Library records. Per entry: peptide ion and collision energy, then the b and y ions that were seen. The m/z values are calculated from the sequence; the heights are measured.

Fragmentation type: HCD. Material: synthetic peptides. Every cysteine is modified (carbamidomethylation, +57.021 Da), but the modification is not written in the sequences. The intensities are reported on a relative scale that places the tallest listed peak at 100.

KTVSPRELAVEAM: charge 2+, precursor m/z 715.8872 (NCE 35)
(150.058,100%) "y1" | (221.095,58%) "y2" | (230.150,14%) "b2" |
(329.218,6%) "b3" | (350.138,6%) "y3" | (399.727,2%) "b7^2" |
(416.250,4%) "b4" | (449.206,1%) "y4" | (456.269,7%) "b8^2" |
(491.788,34%) "b9^2" | (513.303,1%) "b5" | (541.322,28%) "b10^2" |
(605.843,46%) "b11^2" | (633.328,2%) "y6" | (641.362,18%) "b12^2" |
(669.404,2%) "b6" | (798.447,4%) "b7" | (911.531,6%) "b8" |
(918.471,2%) "y8" | (982.568,34%) "b9" | (1015.524,17%) "y9" |
(1081.636,25%) "b10" | (1102.556,19%) "y10" | (1201.625,22%) "y11" |
(1210.679,26%) "b11" | (1281.716,6%) "b12" | (1302.672,19%) "y12"

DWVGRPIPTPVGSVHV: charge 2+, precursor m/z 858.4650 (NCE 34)
(118.086,1%) "y1" | (255.145,100%) "y2" | (302.114,15%) "b2" |
(354.214,7%) "y3" | (401.182,3%) "b3" | (441.246,4%) "y4" |
(446.748,1%) "y9^2" | (458.203,1%) "b4" | (461.251,1%) "b8^2" |
(498.267,10%) "y5" | (511.775,2%) "b9^2" | (560.301,1%) "b10^2" |
(609.835,3%) "b11^2" | (614.305,10%) "b5" | (629.867,1%) "y12^2" |
(638.346,3%) "b12^2" | (658.378,3%) "y13^2" | (681.862,2%) "b13^2" |
(694.388,9%) "y7" | (707.912,2%) "y14^2" | (711.357,1%) "b6" |
(731.396,1%) "b14^2" | (795.436,1%) "y8" | (799.926,12%) "b15^2" |
(800.952,10%) "y15^2" | (824.441,15%) "b7" | (892.489,7%) "y9" |
(921.494,1%) "b8" | (1022.542,15%) "b9" | (1102.625,3%) "y11" |
(1218.663,4%) "b11" | (1275.684,3%) "b12" | (1315.748,1%) "y13" |
(1362.716,5%) "b13" | (1461.785,10%) "b14"

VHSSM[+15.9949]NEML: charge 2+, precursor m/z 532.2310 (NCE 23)
(132.102,30%) "y1" | (237.135,6%) "b2" | (263.142,33%) "y2" |
(401.163,100%) "b7^2" | (466.684,24%) "b8^2" | (558.234,12%) "b5" |
(672.277,8%) "b6" | (801.320,92%) "b7" | (932.360,55%) "b8"

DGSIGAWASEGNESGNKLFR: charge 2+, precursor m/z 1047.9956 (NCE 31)
(173.056,3%) "b2" | (175.119,21%) "y1" | (260.088,36%) "b3" |
(322.187,21%) "y2" | (373.172,2%) "b4" | (430.193,10%) "b5" |
(435.271,21%) "y3" | (501.230,19%) "b6" | (561.289,3%) "y10^2" |
(563.366,8%) "y4" | (625.810,3%) "y11^2" | (677.409,3%) "y5" |
(687.310,16%) "b7" | (704.844,16%) "y13^2" | (734.431,15%) "y6" |
(758.347,17%) "b8" | (797.884,38%) "y14^2" | (821.463,31%) "y7" |
(833.403,14%) "y15^2" | (845.379,4%) "b9" | (861.913,35%) "y16^2" |
(918.455,14%) "y17^2" | (950.505,14%) "y8" | (961.971,5%) "y18^2" |
(974.421,3%) "b10" | (990.482,15%) "y19^2" | (1031.443,2%) "b11" |
(1064.548,13%) "y9" | (1121.570,66%) "y10" | (1250.612,30%) "y11" |
(1274.528,1%) "b13" | (1337.644,100%) "y12" | (1408.682,91%) "y13" |
(1594.761,44%) "y14" | (1665.798,9%) "y15" | (1722.819,23%) "y16" |
(1773.804,2%) "b18"

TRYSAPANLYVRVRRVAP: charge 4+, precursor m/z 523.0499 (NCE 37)
(116.071,13%) "y1" | (187.108,3%) "y2" | (254.629,2%) "b4^2" |
(258.156,5%) "b2" | (290.148,4%) "b5^2" | (338.674,10%) "b6^2" |
(349.227,1%) "y6^2" | (372.565,1%) "y9^3" | (374.193,1%) "b7^2" |
(410.259,4%) "y10^3" | (421.219,5%) "b3" | (427.278,1%) "y7^2" |
(442.277,4%) "y4" | (448.274,7%) "y11^3" | (471.953,2%) "y12^3" |
(476.812,6%) "y8^2" | (504.304,34%) "y13^3" | (508.251,23%) "b4" |
(527.983,3%) "y14^3" | (556.993,2%) "y15^3" | (558.343,29%) "y9^2" |
(579.289,100%) "b5" | (611.348,9%) "y16^3" | (614.885,26%) "y10^2" |
(671.907,42%) "y11^2" | (676.341,1%) "b6" | (707.425,36%) "y12^2" |
(755.952,22%) "y13^2" | (791.470,2%) "y14^2" | (834.986,3%) "y15^2" |
(861.421,9%) "b8"

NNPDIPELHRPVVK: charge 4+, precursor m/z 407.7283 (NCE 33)
(147.113,85%) "y1" | (173.128,5%) "y3^2" | (200.139,3%) "y5^3" |
(229.093,22%) "b2" | (245.826,5%) "y6^3" | (246.181,15%) "y2" |
(283.520,12%) "y7^3" | (299.705,4%) "y5^2" | (358.885,20%) "y9^3" |
(368.235,33%) "y6^2" | (424.777,30%) "y7^2" | (442.302,10%) "y4" |
(467.273,10%) "y12^3" | (489.298,15%) "y8^2" | (494.600,3%) "b13^3" |
(537.825,100%) "y9^2" | (594.367,9%) "y10^2" | (598.404,13%) "y5" |
(642.328,3%) "b11^2" | (651.880,5%) "y11^2" | (735.462,19%) "y6" |
(848.547,13%) "y7" | (977.589,8%) "y8" | (1074.642,7%) "y9"

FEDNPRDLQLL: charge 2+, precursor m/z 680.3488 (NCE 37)
(132.102,22%) "y1" | (245.186,35%) "y2" | (277.118,45%) "b2" |
(392.145,17%) "b3" | (437.688,2%) "b7^2" | (494.230,4%) "b8^2" |
(506.188,5%) "b4" | (558.259,3%) "b9^2" | (757.457,4%) "y6" |
(759.342,7%) "b6" | (854.509,52%) "y7" | (874.369,50%) "b7" |
(987.453,46%) "b8" | (1083.579,54%) "y9" | (1115.512,100%) "b9" |
(1212.622,12%) "y10" | (1228.596,5%) "b10"

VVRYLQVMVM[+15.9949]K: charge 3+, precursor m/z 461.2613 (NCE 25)
(147.113,39%) "y1" | (199.144,12%) "b2" | (259.658,5%) "b4^2" |
(262.632,13%) "y4^2" | (294.148,32%) "y2" | (312.166,11%) "y5^2" |
(316.200,11%) "b5^2" | (355.245,7%) "b3" | (376.196,4%) "y6^2" |
(380.229,52%) "b6^2" | (393.217,51%) "y3" | (429.763,10%) "b7^2" |
(518.309,14%) "b4" | (524.257,100%) "y4" | (544.818,11%) "b9^2" |
(592.320,67%) "y9^2" | (623.326,92%) "y5" | (631.393,57%) "b5" |
(641.854,62%) "y10^2" | (751.384,11%) "y6" | (759.451,75%) "b6" |
(858.520,17%) "b7" | (989.560,4%) "b8"

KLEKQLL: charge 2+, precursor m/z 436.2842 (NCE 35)
(132.102,100%) "y1" | (242.186,2%) "b2" | (245.186,42%) "y2" |
(251.173,2%) "y4^2" | (499.324,1%) "b4" | (627.382,54%) "b5" |
(740.466,12%) "b6"

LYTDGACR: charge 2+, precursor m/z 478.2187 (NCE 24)
(175.119,1%) "y1" | (277.155,23%) "b2" | (289.621,1%) "y5^2" |
(335.150,1%) "y2" | (340.145,3%) "y6^2" | (378.202,4%) "b3" |
(406.187,1%) "y3" | (421.677,3%) "y7^2" | (463.208,17%) "y4" |
(493.229,1%) "b4" | (578.235,17%) "y5" | (679.283,100%) "y6" |
(842.346,14%) "y7"

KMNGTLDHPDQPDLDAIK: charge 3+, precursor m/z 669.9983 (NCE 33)
(147.113,100%) "y1" | (260.143,6%) "b2" | (260.197,26%) "y2" |
(331.234,28%) "y3" | (446.261,18%) "y4" | (449.216,8%) "b8^2" |
(555.256,24%) "b10^2" | (556.285,38%) "y10^2" | (559.345,18%) "y5" |
(619.285,28%) "b11^2" | (624.815,8%) "y11^2" | (725.325,34%) "b13^2" |
(760.366,42%) "b7" | (771.425,66%) "y7" | (839.380,39%) "b15^2" |
(874.899,50%) "b16^2" | (874.926,50%) "y16^2" | (897.425,50%) "b8" |
(899.483,9%) "y8" | (931.441,8%) "b17^2" | (940.446,29%) "y17^2" |
(1014.510,30%) "y9" | (1109.504,8%) "b10" | (1111.563,43%) "y10"

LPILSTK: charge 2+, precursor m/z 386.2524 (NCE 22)
(147.113,1%) "y1" | (211.144,8%) "b2" | (248.160,1%) "y2" |
(281.184,1%) "y5^2" | (324.228,2%) "b3" | (329.710,100%) "y6^2" |
(335.193,4%) "y3" | (437.312,1%) "b4" | (448.277,9%) "y4" |
(524.344,1%) "b5" | (561.361,19%) "y5" | (625.392,1%) "b6" |
(658.413,37%) "y6"

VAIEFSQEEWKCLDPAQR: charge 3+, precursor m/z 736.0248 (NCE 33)
(171.113,21%) "b2" | (175.119,6%) "y1" | (236.137,1%) "y4^2" |
(284.197,7%) "b3" | (303.178,2%) "y2" | (374.215,2%) "y3" |
(413.239,3%) "b4" | (471.267,100%) "y4" | (494.256,3%) "y8^2" |
(586.294,7%) "y5" | (587.295,4%) "y9^2" | (651.817,1%) "y10^2" |
(699.378,5%) "y6" | (716.338,3%) "y11^2" | (780.367,2%) "y12^2" |
(823.883,10%) "y13^2" | (859.409,16%) "y7" | (897.417,16%) "y14^2" |
(961.939,12%) "y15^2" | (987.504,8%) "y8" | (1018.481,5%) "y16^2" |
(1033.484,1%) "b9" | (1053.999,3%) "y17^2" | (1173.583,7%) "y9" |
(1302.626,4%) "y10" | (1431.669,2%) "y11" | (1559.727,1%) "y12" |
(1646.759,1%) "y13"

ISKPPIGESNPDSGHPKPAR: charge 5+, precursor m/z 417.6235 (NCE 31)
(175.119,13%) "y1" | (201.123,6%) "b2" | (246.156,1%) "y2" |
(262.166,1%) "b5^2" | (284.682,20%) "y5^2" | (343.209,46%) "y3" |
(353.211,11%) "y6^2" | (354.521,42%) "y10^3" | (381.722,4%) "y7^2" |
(411.740,2%) "b8^2" | (425.238,46%) "y8^2" | (455.256,1%) "b9^2" |
(471.304,7%) "y4" | (482.752,42%) "y9^2" | (512.277,2%) "b10^2" |
(531.278,54%) "y10^2" | (568.357,100%) "y5" | (581.300,6%) "b17^3" |
(585.964,1%) "y17^3" | (588.299,2%) "y11^2" | (631.815,1%) "y12^2" |
(636.408,2%) "b6" | (693.429,1%) "b7" | (696.337,5%) "y13^2" |
(705.415,3%) "y6" | (762.437,2%) "y7" | (807.400,1%) "b16^2" |
(822.472,2%) "b8" | (849.469,3%) "y8" | (909.504,2%) "b9" |
(964.496,2%) "y9" | (1061.549,1%) "y10"